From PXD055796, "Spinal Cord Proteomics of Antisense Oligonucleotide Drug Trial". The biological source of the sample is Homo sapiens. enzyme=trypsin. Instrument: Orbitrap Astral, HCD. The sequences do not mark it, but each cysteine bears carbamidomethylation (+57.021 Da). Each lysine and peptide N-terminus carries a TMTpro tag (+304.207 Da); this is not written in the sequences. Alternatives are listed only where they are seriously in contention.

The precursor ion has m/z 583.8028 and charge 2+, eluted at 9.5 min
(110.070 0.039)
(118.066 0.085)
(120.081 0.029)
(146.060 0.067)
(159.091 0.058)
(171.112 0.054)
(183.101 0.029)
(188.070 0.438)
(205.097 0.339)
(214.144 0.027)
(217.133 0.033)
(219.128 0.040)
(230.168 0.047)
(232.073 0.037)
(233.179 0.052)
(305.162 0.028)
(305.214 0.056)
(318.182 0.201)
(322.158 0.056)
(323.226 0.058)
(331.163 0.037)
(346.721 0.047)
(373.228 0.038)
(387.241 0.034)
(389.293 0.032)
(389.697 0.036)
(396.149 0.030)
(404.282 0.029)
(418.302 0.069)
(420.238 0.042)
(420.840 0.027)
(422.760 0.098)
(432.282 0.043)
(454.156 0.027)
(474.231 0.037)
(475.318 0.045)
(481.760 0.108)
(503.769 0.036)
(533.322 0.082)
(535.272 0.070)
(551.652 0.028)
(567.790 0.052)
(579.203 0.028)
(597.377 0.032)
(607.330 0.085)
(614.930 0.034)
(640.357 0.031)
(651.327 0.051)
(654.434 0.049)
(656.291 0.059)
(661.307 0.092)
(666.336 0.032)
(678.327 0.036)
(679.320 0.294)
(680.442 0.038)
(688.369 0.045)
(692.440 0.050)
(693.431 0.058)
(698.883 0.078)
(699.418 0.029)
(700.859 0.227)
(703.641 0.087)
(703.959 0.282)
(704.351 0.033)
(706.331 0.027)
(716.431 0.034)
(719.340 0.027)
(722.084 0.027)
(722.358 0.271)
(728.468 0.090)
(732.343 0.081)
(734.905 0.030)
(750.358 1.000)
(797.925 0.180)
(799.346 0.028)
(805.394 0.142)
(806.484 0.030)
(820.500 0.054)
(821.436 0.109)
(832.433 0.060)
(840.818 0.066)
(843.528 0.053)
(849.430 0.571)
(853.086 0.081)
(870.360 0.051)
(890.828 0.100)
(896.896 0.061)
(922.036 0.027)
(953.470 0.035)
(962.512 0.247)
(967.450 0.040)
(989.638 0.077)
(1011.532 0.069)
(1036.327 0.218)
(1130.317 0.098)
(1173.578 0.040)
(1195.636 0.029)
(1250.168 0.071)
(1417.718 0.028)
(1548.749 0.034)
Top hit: DDGSAVIW
ID confidence: confident
Elemental formula: C46[13C]7H80N10[15N]2O17 | Calculated mass: 1165.5940 Da | Precursor mass error: -2.5 ppm | Backbone bonds with an ion: 6 of 7 | Protein match: Coactosin-like protein (COTL1, Q14019) | Measured neutral mass: 1165.591 Da | Peptide ends: one end was not made by the enzyme
What each peak is: 205.097 -> y1 +W, 318.182 -> y2 +I, 420.238 -> b1 +D, 535.272 -> b2 +D, 679.320 -> b4 +GS, 750.358 -> b5 +A, 849.430 -> b6 +V, 962.512 -> b7 +I, 661.307 -> b4-H2O, 732.343 -> b5-H2O, 651.327 -> a4, 821.436 -> a6, 159.091 -> Imm-W, 305.214 -> whole tag